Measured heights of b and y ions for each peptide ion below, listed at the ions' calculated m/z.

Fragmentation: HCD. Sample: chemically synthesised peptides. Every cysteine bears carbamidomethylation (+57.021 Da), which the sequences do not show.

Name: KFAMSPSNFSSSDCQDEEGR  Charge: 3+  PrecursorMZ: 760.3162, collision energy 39
175.119 [100] <y(1)>; 181.095 [5] <y(3)²⁺>; 232.140 [24] <y(2)>; 361.183 [16] <y(3)>; 478.248 [6] <b(4)>
490.226 [26] <y(4)>; 565.280 [12] <b(5)>; 605.253 [17] <y(5)>; 733.311 [10] <y(6)>; 749.365 [5] <b(7)>
863.408 [12] <b(8)>; 893.342 [18] <y(7)>; 1008.369 [9] <y(8)>; 1095.401 [6] <y(9)>; 1182.433 [9] <y(10)>

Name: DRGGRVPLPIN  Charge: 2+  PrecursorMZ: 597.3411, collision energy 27
133.061 [6] <y(1)>; 246.145 [1] <y(2)>; 272.135 [4] <b(2)>; 343.198 [12] <y(3)>; 426.246 [5] <b(8)²⁺>
474.772 [2] <b(9)²⁺>; 531.314 [26] <b(10)²⁺>; 539.828 [100] <y(10)²⁺>; 542.279 [1] <b(5)>; 553.334 [4] <y(5)>
641.348 [2] <b(6)>; 922.547 [4] <y(9)>

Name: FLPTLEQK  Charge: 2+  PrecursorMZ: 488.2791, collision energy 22
147.113 [1] <y(1)>; 261.160 [26] <b(2)>; 275.171 [1] <y(2)>; 358.203 [100] <y(6)²⁺>; 404.214 [1] <y(3)>
414.745 [2] <y(7)²⁺>; 459.260 [1] <b(4)>; 517.298 [1] <y(4)>; 572.344 [1] <b(5)>; 618.346 [2] <y(5)>
701.387 [1] <b(6)>; 715.398 [71] <y(6)>; 828.483 [1] <y(7)>

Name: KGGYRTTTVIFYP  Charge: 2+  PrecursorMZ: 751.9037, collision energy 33
116.071 [100] <y(1)>; 279.134 [60] <y(2)>; 433.230 [10] <b(8)²⁺>; 482.764 [69] <b(9)²⁺>; 539.306 [87] <b(10)²⁺>
562.310 [6] <b(5)>; 612.840 [43] <b(11)²⁺>; 694.372 [11] <b(12)²⁺>; 865.453 [6] <b(8)>; 964.521 [45] <b(9)>
1077.605 [54] <b(10)>; 1224.674 [49] <b(11)>; 1387.737 [12] <b(12)>

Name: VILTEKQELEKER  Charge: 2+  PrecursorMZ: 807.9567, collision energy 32
175.119 [31] <y(1)>; 213.160 [83] <b(2)>; 326.244 [27] <b(3)>; 427.292 [13] <b(4)>; 432.257 [28] <y(3)>
530.293 [15] <y(8)²⁺>; 556.334 [7] <b(5)>; 561.299 [15] <y(4)>; 594.815 [20] <y(9)²⁺>; 645.338 [47] <y(10)²⁺>
674.383 [32] <y(5)>; 701.880 [100] <y(11)²⁺>; 758.422 [25] <y(12)²⁺>; 803.426 [32] <y(6)>; 931.484 [59] <y(7)>
941.530 [7] <b(8)>; 1059.579 [53] <y(8)>; 1188.622 [33] <y(9)>; 1289.670 [54] <y(10)>; 1402.754 [54] <y(11)>

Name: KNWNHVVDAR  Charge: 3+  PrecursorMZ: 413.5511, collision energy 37
175.119 [13] <y(1)>; 181.095 [1] <y(3)²⁺>; 243.145 [1] <b(2)>; 246.156 [100] <y(2)>; 340.667 [2] <b(5)²⁺>
348.693 [3] <y(6)²⁺>; 361.183 [7] <y(3)>; 390.201 [1] <b(6)²⁺>; 405.714 [1] <y(7)²⁺>; 429.224 [1] <b(3)>
460.251 [13] <y(4)>; 497.249 [1] <b(8)²⁺>; 498.754 [1] <y(8)²⁺>; 543.267 [1] <b(4)>; 555.776 [1] <y(9)²⁺>
559.320 [10] <y(5)>; 680.326 [2] <b(5)>; 696.379 [4] <y(6)>; 810.422 [3] <y(7)>; 996.501 [1] <y(8)>

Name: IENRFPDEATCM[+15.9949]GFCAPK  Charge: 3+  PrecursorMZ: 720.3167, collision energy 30
147.113 [18] <y(1)>; 243.134 [25] <b(2)>; 244.166 [100] <y(2)>; 315.203 [28] <y(3)>; 436.717 [6] <b(7)²⁺>
475.233 [23] <y(4)>; 493.698 [26] <y(8)²⁺>; 501.238 [20] <b(8)²⁺>; 513.278 [18] <b(4)>; 536.757 [13] <b(9)²⁺>
544.222 [18] <y(9)²⁺>; 587.280 [16] <b(10)²⁺>; 622.302 [17] <y(5)>; 660.346 [31] <b(5)>; 667.296 [4] <b(11)²⁺>
679.323 [81] <y(6)>; 826.359 [59] <y(7)>; 872.426 [43] <b(7)>; 958.908 [19] <y(16)²⁺>; 986.389 [51] <y(8)>
1001.469 [43] <b(8)>; 1023.429 [23] <y(17)²⁺>; 1072.506 [56] <b(9)>; 1087.437 [25] <y(9)>; 1173.553 [19] <b(10)>

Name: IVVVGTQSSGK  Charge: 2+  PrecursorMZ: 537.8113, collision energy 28
147.113 [5] <y(1)>; 204.134 [1] <y(2)>; 213.160 [83] <b(2)>; 291.166 [2] <y(3)>; 312.228 [36] <b(3)>
378.198 [5] <y(4)>; 382.201 [3] <y(8)²⁺>; 411.297 [4] <b(4)>; 431.735 [9] <y(9)²⁺>; 468.318 [1] <b(5)>
481.269 [1] <y(10)²⁺>; 506.257 [3] <y(5)>; 607.305 [8] <y(6)>; 664.326 [70] <y(7)>; 763.394 [60] <y(8)>
862.463 [100] <y(9)>; 928.510 [1] <b(10)>; 961.531 [8] <y(10)>

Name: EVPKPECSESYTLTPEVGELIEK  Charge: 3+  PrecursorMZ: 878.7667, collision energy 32
147.113 [7] <y(1)>; 229.118 [11] <b(2)>; 276.155 [7] <y(2)>; 316.187 [2] <y(5)²⁺>; 326.171 [10] <b(3)>
389.239 [3] <y(3)>; 502.324 [6] <y(4)>; 507.279 [28] <y(9)²⁺>; 557.803 [5] <y(10)²⁺>; 688.388 [19] <y(6)>
704.308 [2] <b(12)²⁺>; 787.456 [21] <y(7)>; 811.374 [2] <b(14)²⁺>; 916.499 [9] <y(8)>; 1013.551 [100] <y(9)>
1056.467 [5] <b(9)>; 1114.599 [31] <y(10)>; 1143.499 [8] <b(10)>; 1227.683 [11] <y(11)>; 1328.731 [3] <y(12)>
1407.610 [3] <b(12)>

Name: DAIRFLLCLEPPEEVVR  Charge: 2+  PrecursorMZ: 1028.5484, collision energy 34
175.119 [45] <y(1)>; 373.256 [14] <y(3)>; 456.257 [13] <b(4)>; 502.298 [19] <y(4)>; 825.446 [100] <y(7)>
829.493 [6] <b(7)>; 954.489 [7] <y(8)>; 971.035 [93] <y(16)²⁺>; 989.524 [6] <b(8)>; 1227.604 [15] <y(10)>
1231.650 [79] <b(10)>; 1340.688 [13] <y(11)>; 1453.772 [9] <y(12)>; 1554.798 [9] <b(13)>; 1600.840 [7] <y(13)>

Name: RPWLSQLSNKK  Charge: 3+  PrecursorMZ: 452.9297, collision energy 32
147.113 [14] <y(1)>; 220.624 [1] <b(3)²⁺>; 238.645 [4] <y(4)²⁺>; 254.161 [55] <b(2)>; 275.208 [18] <y(2)>
277.166 [4] <b(4)²⁺>; 295.187 [10] <y(5)²⁺>; 320.682 [9] <b(5)²⁺>; 359.216 [2] <y(6)²⁺>; 384.711 [1] <b(6)²⁺>
389.251 [15] <y(3)>; 402.732 [10] <y(7)²⁺>; 440.240 [100] <b(3)>; 441.253 [35] <b(7)²⁺>; 476.283 [94] <y(4)>
553.325 [87] <b(4)>; 589.367 [74] <y(5)>; 605.838 [2] <b(10)²⁺>; 640.357 [45] <b(5)>; 717.425 [15] <y(6)>
768.415 [53] <b(6)>; 804.457 [26] <y(7)>; 881.499 [2] <b(7)>; 917.541 [3] <y(8)>; 1082.574 [2] <b(9)>

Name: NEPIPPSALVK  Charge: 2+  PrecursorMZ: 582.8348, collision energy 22
147.113 [1] <y(1)>; 244.093 [35] <b(2)>; 341.146 [5] <b(3)>; 356.224 [20] <y(7)²⁺>; 454.230 [12] <b(4)>
461.292 [100] <y(9)²⁺>; 525.813 [2] <y(10)²⁺>; 614.387 [1] <y(6)>; 711.440 [58] <y(7)>; 824.524 [3] <y(8)>
921.577 [68] <y(9)>; 1018.557 [1] <b(10)>